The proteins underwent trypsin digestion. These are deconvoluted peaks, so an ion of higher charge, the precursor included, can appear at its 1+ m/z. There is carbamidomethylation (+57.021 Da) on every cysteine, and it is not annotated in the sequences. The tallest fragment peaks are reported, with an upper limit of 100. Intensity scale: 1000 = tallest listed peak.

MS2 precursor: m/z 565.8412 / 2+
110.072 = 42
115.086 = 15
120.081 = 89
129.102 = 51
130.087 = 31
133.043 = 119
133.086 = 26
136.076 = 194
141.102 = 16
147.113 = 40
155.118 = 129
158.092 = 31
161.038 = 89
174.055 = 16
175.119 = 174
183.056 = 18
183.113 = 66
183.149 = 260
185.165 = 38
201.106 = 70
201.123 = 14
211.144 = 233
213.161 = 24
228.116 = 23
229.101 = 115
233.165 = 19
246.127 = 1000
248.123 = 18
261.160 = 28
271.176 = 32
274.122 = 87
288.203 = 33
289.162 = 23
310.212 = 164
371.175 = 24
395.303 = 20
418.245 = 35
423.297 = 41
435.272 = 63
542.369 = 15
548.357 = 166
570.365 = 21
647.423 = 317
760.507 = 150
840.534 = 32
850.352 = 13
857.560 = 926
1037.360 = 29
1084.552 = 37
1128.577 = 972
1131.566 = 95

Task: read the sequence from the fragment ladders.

The precursor at m/z 565.8412 with charge 2+ has a neutral mass of 1129.668 Da.

With water plus a proton (19.018) as the starting point, the y ladder from the C-terminus reads:
y1 175.119: +156.101 = R
y2 288.203: +113.084 = L/I
y3 435.272: +147.069 = F
y4 548.357: +113.085 = L/I
y5 647.423: +99.066 = V
y6 760.507: +113.084 = L/I
y7 857.560: +97.053 = P
Delta mass, final y ion to intact peptide (MH+): 273.12 = possibly C(+57.02) + L/I, or S + W

In the b series, reading runs from the N-terminus and begins at a proton (1.007):
b2 274.122: +273.115 = possibly C(+57.02) + L/I, or S + W
b3 371.175: +97.053 = P

Result: [273.115]PLVLFLR, incomplete where a mass is shown. Mass does not tell L from I, so L stands for either.

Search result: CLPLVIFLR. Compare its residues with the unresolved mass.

- C[+57.0215]L: calculated 273.115, observed 273.115
Total: 1129.668 Da calculated, 1129.668 Da from the precursor.

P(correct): 0.99
Peak labels: {"120.081": "Imm-F", "133.043": "a1+", "158.092": "y1-NH3+", "175.119": "y1+", "183.149": "internal LP-CO", "185.165": "internal LV-CO", "211.144": "internal LP", "213.161": "internal LV", "233.165": "internal IF-CO", "246.127": "a2+", "261.160": "internal IF", "271.176": "y2-NH3+", "274.122": "b2+", "288.203": "y2+", "310.212": "internal PLV", "371.175": "b3+", "418.245": "y3-NH3+", "423.297": "internal LPLV", "435.272": "y3+", "548.357": "y4+", "570.365": "internal PLVIF", "647.423": "y5+", "760.507": "y6+", "840.534": "y7-NH3+", "857.560": "y7+"}